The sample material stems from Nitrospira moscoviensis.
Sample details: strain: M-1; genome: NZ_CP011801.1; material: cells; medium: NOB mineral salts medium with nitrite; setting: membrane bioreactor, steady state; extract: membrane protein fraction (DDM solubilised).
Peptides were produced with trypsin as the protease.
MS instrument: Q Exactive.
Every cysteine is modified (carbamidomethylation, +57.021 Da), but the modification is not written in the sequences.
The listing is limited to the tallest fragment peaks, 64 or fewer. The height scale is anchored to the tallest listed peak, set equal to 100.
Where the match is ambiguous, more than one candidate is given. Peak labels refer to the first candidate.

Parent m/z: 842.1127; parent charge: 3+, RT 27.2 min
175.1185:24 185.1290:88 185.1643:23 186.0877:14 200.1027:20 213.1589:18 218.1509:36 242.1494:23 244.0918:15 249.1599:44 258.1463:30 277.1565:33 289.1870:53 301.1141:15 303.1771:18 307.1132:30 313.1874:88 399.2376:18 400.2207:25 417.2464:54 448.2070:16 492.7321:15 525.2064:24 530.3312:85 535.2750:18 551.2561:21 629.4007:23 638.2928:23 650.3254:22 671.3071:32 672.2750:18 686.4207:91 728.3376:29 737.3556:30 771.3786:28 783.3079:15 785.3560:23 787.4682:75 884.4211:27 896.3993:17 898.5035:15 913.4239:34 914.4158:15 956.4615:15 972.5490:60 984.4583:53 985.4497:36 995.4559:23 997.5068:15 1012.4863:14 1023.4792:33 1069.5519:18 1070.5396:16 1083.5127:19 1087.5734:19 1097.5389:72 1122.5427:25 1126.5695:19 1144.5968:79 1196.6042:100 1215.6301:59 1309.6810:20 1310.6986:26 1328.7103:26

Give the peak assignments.
- 218.1509: y2+ +AK
- 289.1870: y3+ +A
- 417.2464: y4+ +Q
- 530.3312: y5+ +L
- 629.4007: y6+ +V
- 686.4207: y7+ +G
- 787.4682: y8+ +T
- 972.5490: y10+ +GQ
- 1087.5734: y11+ +D
- 1144.5968: y12+ +G
- 1215.6301: y13+ +A
- 1328.7103: y14+ +I
- 185.1290: b2+ +LA
- 313.1874: b3+ +Q
- 913.4239: b9+
- 984.4583: b10+ +A
- 492.7321: b10++
- 1097.5389: b11+ +L
- 1196.6042: b12+ +V
- 1309.6810: b13+ +I
- 399.2376: y4-H2O+
- 400.2207: y4-NH3+
- 898.5035: y9-NH3+
- 1070.5396: y11-NH3+
- 1310.6986: y14-H2O+
- 896.3993: b9-NH3+
- 448.2070: b9-H2O++
- 956.4615: a10+
- 185.1643: internal LV-CO
- 186.0877: internal GQ
- 200.1027: internal AQ
- 213.1589: internal LV
- 242.1494: internal LQ
- 244.0918: internal AGD
- 258.1463: internal TGV
- 301.1141: internal DGQ

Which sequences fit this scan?
LAQFSGGDHALVIAGDGQTGVLQAAK
Certainty: 99%

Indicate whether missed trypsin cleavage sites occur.
No missed sites.

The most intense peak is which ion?
It is b12+ at m/z 1196.6042: the first 12 residues (LAQFSGGDHALV), charge 1+.

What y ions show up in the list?
y2, y3, y4, y5, y6, y7, y8, y10, y11, y12, y13 and y14.